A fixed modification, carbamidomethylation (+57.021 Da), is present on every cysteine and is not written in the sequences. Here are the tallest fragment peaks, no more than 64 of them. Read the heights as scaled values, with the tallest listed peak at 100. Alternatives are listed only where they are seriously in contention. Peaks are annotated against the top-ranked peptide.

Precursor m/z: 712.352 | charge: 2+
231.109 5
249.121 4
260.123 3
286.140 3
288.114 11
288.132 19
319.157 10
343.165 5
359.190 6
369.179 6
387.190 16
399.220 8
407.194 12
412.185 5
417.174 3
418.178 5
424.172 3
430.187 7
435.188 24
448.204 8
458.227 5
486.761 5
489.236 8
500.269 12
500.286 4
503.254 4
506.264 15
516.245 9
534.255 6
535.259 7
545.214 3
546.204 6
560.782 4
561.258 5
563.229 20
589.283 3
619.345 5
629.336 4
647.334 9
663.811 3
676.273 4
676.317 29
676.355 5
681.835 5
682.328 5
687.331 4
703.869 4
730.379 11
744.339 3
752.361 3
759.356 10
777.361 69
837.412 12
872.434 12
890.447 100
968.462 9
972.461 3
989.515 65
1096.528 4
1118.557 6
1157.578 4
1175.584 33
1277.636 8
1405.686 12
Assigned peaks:
* 319.157 = y3 +N[Deamidated]GK
* 448.204 = y4 +E
* 563.229 = y5 +D
* 676.317 = y6 +I
* 777.361 = y7 +T
* 890.447 = y8 +L
* 989.515 = y9 +V
* 1118.557 = y10 +E
* 1175.584 = y11 +G
* 249.121 = b2 +FT
* 435.188 = b4 +GE
* 534.255 = b5 +V
* 647.334 = b6 +L
* 430.187 = y4-H2O
* 545.214 = y5-H2O
* 546.204 = y5-NH3
* 759.356 = y7-H2O
* 872.434 = y8-H2O
* 1157.578 = y11-H2O
* 231.109 = b2-H2O
* 288.132 = b3-H2O
* 417.174 = b4-H2O
* 516.245 = b5-H2O
* 629.336 = b6-H2O
* 730.379 = b7-H2O
* 407.194 = a4
* 506.264 = a5
* 619.345 = a6
* 286.140 = int. GEV
* 387.190 = int. TGEV
* 399.220 = int. GEVL
Interpretation: FTGEVLTIDEN[Deamidated]GK
Certainty: strong, 95%
Bond coverage: 9 of 12 | Precursor neutral mass: 1422.689 Da | Residues whose order the peaks leave open: F1-T2, N11-K13

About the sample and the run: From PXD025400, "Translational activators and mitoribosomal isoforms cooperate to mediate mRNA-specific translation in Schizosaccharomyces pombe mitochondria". The biological material was derived from Schizosaccharomyces pombe 927. Anti-cMyc immunoprecipitation from mitochondria (Mg2+), short SDS-PAGE migration, Coomassie staining, in-gel trypsin digestion; nanoElute C18 Aurora column 100 min gradient, timsTOF Pro PASEF DDA, m/z 100-1700. The sample: material: mitochondria; extract: anti-cMyc immunoprecipitate. The protease used was trypsin. Acquisition instrument: timsTOF Pro.